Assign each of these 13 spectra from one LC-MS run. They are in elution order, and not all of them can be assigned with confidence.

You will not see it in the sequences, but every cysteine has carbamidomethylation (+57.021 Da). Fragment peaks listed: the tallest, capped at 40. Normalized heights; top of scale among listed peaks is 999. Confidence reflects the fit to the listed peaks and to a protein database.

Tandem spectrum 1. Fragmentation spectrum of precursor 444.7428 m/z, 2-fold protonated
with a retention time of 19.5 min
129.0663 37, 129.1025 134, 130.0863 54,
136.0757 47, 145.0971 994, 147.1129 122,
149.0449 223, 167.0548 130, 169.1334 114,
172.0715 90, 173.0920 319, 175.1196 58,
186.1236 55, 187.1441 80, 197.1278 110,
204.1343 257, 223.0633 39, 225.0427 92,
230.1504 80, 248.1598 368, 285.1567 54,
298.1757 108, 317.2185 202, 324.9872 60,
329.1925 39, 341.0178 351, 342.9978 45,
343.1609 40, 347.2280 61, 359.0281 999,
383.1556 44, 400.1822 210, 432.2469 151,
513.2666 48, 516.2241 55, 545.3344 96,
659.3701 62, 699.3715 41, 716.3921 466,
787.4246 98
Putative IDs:
- TAGNIDIGK | 99%
Identified fragments: int AG = 129.07, y1-18 = 129.10, y1-17 = 130.09, a2 = 145.10, y1 = 147.11, int GN = 172.07, b2 = 173.09, y2-18 = 186.12, y2 = 204.13, int GNI = 285.16, y3 = 317.22, int NID = 343.16, int GNID = 400.18, y4 = 432.25, y5 = 545.33, y6 = 659.37, y7-17 = 699.37, y7 = 716.39, y8 = 787.42

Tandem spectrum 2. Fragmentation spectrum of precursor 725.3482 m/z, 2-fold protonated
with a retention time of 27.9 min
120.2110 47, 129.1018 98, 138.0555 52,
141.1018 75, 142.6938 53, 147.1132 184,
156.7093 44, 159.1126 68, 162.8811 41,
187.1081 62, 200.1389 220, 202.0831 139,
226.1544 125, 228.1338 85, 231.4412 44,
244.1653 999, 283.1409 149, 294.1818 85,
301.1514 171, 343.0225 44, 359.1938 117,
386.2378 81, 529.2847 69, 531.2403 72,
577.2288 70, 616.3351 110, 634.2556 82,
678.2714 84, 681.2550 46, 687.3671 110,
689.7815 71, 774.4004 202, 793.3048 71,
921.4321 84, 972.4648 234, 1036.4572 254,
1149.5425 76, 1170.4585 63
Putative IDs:
- VSNLDM(+15.99)SASGIDPK | 99%
Identified fragments: y1-18 = 129.10, y1 = 147.11, a2 = 159.11, b2 = 187.11, int NL-28 = 200.14, int SN = 202.08, y2-18 = 226.15, int NL = 228.13, y2 = 244.17, b3-18 = 283.14, b3 = 301.15, y3 = 359.19, y6 = 616.34, y7 = 687.37, y8 = 774.40, y9 = 921.43, y10-64 = 972.46, y10 = 1036.46, y11 = 1149.54

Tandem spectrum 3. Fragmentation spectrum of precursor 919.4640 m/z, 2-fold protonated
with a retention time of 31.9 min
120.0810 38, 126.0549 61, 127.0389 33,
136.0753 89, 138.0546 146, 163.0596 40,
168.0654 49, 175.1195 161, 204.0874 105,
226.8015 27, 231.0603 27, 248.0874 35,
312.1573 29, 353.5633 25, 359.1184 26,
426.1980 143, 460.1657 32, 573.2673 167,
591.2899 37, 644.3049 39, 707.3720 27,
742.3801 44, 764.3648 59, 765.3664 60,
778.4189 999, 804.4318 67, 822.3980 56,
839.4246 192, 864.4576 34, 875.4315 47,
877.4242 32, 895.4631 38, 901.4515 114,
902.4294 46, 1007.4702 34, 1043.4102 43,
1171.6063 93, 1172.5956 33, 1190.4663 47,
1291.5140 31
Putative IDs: not identified

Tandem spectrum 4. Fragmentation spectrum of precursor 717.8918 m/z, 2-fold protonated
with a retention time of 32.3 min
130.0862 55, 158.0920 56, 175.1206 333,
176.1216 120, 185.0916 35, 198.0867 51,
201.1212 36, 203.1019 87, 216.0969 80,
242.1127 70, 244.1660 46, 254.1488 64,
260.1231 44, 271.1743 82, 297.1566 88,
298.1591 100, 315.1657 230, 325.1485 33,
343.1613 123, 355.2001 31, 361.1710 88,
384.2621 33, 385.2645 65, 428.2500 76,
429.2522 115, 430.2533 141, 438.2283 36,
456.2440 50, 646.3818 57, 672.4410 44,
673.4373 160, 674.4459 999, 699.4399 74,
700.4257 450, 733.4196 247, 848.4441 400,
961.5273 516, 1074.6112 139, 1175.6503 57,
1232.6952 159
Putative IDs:
- TTGTIIDSGTVITR | 99%
Identified fragments: y1-17 = 158.09, y1 = 175.12, b2-18 = 185.09, int TV = 201.12, b2 = 203.10, b3-18 = 242.11, b3 = 260.12, b4-18 = 343.16, b4 = 361.17, b5-18 = 456.24, y6 = 646.38, y7 = 733.42, y8 = 848.44, y9 = 961.53, y10 = 1074.61, y11 = 1175.65

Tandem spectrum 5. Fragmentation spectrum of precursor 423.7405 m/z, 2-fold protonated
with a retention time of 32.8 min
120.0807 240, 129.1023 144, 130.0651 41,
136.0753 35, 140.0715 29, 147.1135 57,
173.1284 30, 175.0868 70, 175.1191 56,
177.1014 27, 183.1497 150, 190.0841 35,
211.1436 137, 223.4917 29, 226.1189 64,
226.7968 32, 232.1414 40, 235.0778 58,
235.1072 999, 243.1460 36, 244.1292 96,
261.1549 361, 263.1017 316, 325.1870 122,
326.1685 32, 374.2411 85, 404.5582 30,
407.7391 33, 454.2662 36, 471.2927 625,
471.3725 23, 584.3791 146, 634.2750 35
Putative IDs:
- DFIPLNK | 90%
Identified fragments: immonium F = 120.08, y1-18 = 129.10, y1 = 147.11, int IP-28 = 183.15, int IP = 211.14, a2 = 235.11, y2-18 = 243.15, y2-17 = 244.13, y2 = 261.15, b2 = 263.10, int PLN = 325.19, y3 = 374.24, y4-17 = 454.27, y4 = 471.29, y5 = 584.38

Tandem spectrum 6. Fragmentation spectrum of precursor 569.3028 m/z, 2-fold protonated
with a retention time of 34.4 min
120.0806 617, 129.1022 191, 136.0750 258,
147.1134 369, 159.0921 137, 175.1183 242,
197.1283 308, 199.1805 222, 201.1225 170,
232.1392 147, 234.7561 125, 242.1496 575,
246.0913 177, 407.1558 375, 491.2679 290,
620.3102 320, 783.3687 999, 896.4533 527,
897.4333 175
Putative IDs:
- GALLYENMVK | 98%
Identified fragments: y1-18 = 129.10, immonium Y = 136.08, y1 = 147.11, b3 = 242.15, int NM = 246.09, int YEN = 407.16, y4 = 491.27, y5 = 620.31, y6 = 783.37, y7 = 896.45

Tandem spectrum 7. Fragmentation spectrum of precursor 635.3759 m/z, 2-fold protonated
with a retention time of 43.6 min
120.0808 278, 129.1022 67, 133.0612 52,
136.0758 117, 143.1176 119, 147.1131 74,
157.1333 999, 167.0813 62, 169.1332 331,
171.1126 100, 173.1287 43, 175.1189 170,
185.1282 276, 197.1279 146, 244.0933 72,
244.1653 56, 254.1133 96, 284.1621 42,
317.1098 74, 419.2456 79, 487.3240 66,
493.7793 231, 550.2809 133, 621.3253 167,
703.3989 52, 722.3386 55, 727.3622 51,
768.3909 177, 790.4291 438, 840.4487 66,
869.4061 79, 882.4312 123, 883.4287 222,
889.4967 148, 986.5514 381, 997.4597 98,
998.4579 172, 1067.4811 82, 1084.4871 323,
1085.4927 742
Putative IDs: none found

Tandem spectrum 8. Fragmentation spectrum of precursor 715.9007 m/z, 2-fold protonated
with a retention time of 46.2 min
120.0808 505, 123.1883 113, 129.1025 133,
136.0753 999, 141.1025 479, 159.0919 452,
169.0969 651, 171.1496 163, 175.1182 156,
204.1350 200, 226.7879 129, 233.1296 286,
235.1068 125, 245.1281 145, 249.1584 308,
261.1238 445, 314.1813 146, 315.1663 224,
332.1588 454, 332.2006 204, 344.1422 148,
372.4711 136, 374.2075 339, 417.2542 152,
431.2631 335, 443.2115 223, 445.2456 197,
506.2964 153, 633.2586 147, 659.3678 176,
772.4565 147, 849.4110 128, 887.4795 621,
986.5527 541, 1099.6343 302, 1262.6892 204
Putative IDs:
- APYLVDIDIVQGK | 99%
Identified fragments: y1-18 = 129.10, immonium Y = 136.08, a2 = 141.10, b2 = 169.10, y2 = 204.14, int PY-28 = 233.13, int PY = 261.12, y3-18 = 314.18, y3-17 = 315.17, b3 = 332.16, int DID = 344.14, int PYL = 374.21, y4 = 431.26, int VDID = 443.21, b4 = 445.25, y6 = 659.37, y7 = 772.46, y8 = 887.48, y9 = 986.55, y10 = 1099.63, y11 = 1262.69

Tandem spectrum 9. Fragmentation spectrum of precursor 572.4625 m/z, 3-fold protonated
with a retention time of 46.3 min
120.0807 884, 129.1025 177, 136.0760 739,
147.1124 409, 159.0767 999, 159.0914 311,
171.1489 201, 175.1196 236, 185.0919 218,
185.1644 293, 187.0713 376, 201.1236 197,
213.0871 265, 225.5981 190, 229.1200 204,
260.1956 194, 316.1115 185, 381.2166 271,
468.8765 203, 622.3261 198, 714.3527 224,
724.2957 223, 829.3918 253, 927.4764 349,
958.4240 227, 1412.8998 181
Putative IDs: no confident match

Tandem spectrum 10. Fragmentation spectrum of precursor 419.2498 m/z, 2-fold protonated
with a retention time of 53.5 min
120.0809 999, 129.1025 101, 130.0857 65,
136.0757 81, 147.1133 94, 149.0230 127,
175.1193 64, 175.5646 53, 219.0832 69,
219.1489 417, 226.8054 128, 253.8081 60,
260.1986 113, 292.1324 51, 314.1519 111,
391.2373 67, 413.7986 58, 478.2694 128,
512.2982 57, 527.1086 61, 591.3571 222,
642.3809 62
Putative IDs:
- FVISMIK | 95%
Identified fragments: immonium F = 120.08, y1-18 = 129.10, y1-17 = 130.09, y1 = 147.11, a2 = 219.15, y2 = 260.20, y3 = 391.24, y4 = 478.27, y5 = 591.36

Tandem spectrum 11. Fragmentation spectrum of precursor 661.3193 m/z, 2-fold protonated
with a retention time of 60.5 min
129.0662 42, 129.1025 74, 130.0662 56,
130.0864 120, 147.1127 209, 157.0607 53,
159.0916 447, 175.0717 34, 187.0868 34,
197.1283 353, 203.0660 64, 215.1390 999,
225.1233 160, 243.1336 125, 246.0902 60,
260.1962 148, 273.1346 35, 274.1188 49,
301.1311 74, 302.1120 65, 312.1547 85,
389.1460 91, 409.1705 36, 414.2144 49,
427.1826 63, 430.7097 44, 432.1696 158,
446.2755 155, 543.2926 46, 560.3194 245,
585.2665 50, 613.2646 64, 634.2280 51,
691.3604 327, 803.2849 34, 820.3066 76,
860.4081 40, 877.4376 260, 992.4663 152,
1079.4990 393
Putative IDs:
- ELSDWMNWLK | 99%
Identified fragments: y1-18 = 129.10, y1-17 = 130.09, y1 = 147.11, immonium W = 159.09, int SD-28 = 175.07, int SD = 203.07, a2 = 215.14, b2-18 = 225.12, b2 = 243.13, int MN = 246.09, y2 = 260.20, int NW-28 = 273.13, int DW-28 = 274.12, int NW = 301.13, int DW = 302.11, b3-18 = 312.15, int SDW = 389.15, int NWL = 414.21, b4-18 = 427.18, y6-17(2+) = 430.71, int WMN = 432.17, y3 = 446.28, y4-17 = 543.29, y4 = 560.32, b5-18 = 613.26, y5 = 691.36, y6-17 = 860.41, y6 = 877.44, y7 = 992.47, y8 = 1079.50

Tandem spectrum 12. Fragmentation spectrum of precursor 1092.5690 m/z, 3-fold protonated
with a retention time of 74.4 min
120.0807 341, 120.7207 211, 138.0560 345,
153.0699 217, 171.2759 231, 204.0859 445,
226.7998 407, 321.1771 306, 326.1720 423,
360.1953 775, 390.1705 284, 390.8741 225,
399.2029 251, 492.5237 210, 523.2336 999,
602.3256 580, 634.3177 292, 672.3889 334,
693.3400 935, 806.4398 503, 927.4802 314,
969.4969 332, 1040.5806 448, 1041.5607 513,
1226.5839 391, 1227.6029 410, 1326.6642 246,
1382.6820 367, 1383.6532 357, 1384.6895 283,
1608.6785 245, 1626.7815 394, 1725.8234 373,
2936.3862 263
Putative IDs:
- LVM(+15.99)LEPLDLPGMLIVDQGVEQYLGISDSSK | 90%
Identified fragments: y3 = 321.18, int PLD = 326.17, b3 = 360.20, int M(+15.99)LE = 390.17, y5 = 523.23, b5 = 602.33, y7 = 693.34, y8 = 806.44, b8 = 927.48, y9 = 969.50, b9 = 1040.58, y11 = 1226.58, y13 = 1382.68

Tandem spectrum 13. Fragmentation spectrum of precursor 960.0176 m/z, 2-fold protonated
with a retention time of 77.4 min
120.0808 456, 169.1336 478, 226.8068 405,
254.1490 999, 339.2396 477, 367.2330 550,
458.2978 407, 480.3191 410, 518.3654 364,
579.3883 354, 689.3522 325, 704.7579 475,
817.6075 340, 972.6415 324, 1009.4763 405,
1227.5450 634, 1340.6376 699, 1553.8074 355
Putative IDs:
- GPVILVIMSGGGMDVQFAK | 90%
Identified fragments: immonium F = 120.08, b3 = 254.15, a4 = 339.24, b4 = 367.23, b5 = 480.32, b6 = 579.39, y6-18 = 689.35, y10 = 1009.48, y12 = 1227.55, y13 = 1340.64

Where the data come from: The specimen is from Olea europaea subsp. europaea. Conditioned medium centrifuged, filtered (0.45/0.22 µm), lyophilized, TCA/acetone precipitated (or loaded directly), S-Trap trypsin digestion, C18 StageTip cleanup; nanoLC on 50 cm C18, 90 min gradient, Orbitrap Exploris 240 positive DDA top20 HCD. Recorded for this sample: strain: cultivar Galega vulgar, embryogenic line; material: conditioned culture medium (secretome). The protease used was trypsin. For these measurements the instrument was Orbitrap Exploris 240.